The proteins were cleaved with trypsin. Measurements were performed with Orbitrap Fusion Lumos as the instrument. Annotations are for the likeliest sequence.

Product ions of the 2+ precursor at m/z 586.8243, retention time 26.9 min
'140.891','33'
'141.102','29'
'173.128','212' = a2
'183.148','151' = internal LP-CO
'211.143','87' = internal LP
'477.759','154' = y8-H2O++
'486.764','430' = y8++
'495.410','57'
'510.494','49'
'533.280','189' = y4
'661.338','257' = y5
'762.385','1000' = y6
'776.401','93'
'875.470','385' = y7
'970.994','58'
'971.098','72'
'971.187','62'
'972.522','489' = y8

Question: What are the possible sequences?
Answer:
- SLPLTQFNPR, 99%

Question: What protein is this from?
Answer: Uncharacterized protein (SS50377_14313, V6LM30), residues 143 to 152.

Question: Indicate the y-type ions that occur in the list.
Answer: y4, y5, y6, y7 and y8.

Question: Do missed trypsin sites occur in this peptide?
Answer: Missed cleavages: none.